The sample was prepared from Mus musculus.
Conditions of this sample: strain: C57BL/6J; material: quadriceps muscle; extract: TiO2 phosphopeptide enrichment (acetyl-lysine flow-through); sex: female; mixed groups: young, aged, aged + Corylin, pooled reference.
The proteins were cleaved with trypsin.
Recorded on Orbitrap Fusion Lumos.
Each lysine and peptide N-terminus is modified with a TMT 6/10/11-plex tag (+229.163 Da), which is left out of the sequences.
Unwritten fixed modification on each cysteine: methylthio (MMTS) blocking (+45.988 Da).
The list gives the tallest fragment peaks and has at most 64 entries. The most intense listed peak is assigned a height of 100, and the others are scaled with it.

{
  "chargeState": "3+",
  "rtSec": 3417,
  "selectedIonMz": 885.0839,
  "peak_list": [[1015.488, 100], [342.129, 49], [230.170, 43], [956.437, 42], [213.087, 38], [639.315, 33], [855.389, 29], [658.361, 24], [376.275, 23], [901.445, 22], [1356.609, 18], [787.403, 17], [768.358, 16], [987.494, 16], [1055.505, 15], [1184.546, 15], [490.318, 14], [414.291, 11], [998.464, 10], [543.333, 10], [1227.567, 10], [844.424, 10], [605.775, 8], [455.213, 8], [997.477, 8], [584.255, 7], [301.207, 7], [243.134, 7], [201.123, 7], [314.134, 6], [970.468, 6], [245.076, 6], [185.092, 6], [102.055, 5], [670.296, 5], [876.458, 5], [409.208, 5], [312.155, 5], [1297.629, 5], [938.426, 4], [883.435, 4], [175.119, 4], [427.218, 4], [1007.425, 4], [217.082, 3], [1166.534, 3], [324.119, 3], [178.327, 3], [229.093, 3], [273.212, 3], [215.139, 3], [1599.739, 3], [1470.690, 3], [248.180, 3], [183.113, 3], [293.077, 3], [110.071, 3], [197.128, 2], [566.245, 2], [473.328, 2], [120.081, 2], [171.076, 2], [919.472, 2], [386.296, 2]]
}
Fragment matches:
ion	m/z
y_1	376.275
y_2	490.318
y_3	639.315
y_4	768.358
y_5	855.389
y_6	956.437
y_7	1055.505
y_8	1184.546
y_9	1297.629
b_1	301.207
b_2	414.291
b_3	543.333
b_4	658.361
b_5	787.403
b_6	844.424
b_7	901.445
b_8	1015.488
b_10	1227.567
b_11	1356.609
y_6-H2O	938.426
y_8-H2O	1166.534
b_7-H2O	883.435
b_8-H2O	997.477
a_1	273.212
a_2	386.296
a_8	987.494
int(VT-H2O)	183.113
int(PD-CO)	185.092
int(VT)	201.123
int(PD)	213.087
int(IE-CO)	215.139
int(SE)	217.082
int(GGN)	229.093
int(IE)	243.134
int(ED)	245.076
int(PDE-H2O)	324.119
int(PDE)	342.129
int(PDEI)	455.213
int(PDEIE)	584.255
Imm-E	102.055
intact tag	230.170
Candidate peptides:
1. AIEDEGGNPDEIEVTSECNK	0.99
Elemental formula: C103[13C]8H179N25[15N]2O43S2 | Monoisotopic mass: 2652.2301 Da | Share of listed intensity explained: 87% | Species: Mus musculus | Precursor neutral mass: 2652.230 Da